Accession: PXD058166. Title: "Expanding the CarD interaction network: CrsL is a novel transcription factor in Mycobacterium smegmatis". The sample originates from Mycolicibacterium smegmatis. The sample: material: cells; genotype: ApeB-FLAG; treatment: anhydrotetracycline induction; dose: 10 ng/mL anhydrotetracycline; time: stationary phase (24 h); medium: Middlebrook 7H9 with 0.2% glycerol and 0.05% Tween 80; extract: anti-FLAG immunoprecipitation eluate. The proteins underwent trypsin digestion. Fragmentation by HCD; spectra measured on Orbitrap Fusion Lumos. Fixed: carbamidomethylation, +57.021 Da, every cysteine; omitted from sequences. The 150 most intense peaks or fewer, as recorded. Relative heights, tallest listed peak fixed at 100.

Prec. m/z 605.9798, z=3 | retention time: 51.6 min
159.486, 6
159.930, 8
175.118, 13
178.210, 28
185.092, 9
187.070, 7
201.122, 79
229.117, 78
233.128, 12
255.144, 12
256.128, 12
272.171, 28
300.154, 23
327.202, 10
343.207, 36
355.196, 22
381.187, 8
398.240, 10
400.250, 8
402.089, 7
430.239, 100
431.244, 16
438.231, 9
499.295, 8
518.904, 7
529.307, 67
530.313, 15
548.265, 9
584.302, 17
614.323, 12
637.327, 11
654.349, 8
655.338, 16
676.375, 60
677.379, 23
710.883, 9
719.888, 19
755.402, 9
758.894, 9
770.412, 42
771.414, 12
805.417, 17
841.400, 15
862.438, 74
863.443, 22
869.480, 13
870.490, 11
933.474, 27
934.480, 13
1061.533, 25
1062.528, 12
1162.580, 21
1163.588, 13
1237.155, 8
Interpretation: DLAPSAVTGAAGEFVSAPR (prob. 99%)
Mods: none | Chemical formula: C79H126N22O27 | Explained intensity: 72% | Bonds covered: 13 of 18 | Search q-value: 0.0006 | Protein: Probable M18 family aminopeptidase 2 (apeB, I7FLC6) | Position in protein: 206-224 | Measured neutral mass: 1814.918 Da
Labelled peaks: 175.118 = y1, 185.092 = int. PS, 187.070 = int. GE, 201.122 = a2, 229.117 = b2, 255.144 = y2-NH3, 256.128 = int. APS, 272.171 = y2, 300.154 = b3, 343.207 = y3, 355.196 = int. PSAV, 430.239 = y4, 431.244 = y4+i, 529.307 = y5, 530.313 = y5+i, 654.349 = b7, 676.375 = y6, 677.379 = y6+i, 758.894 = y16²⁺, 805.417 = y7, 862.438 = y8, 863.443 = y8+i, 933.474 = y9, 934.480 = y9+i, 1061.533 = y11, 1062.528 = y11+i, 1162.580 = y12, 1163.588 = y12+i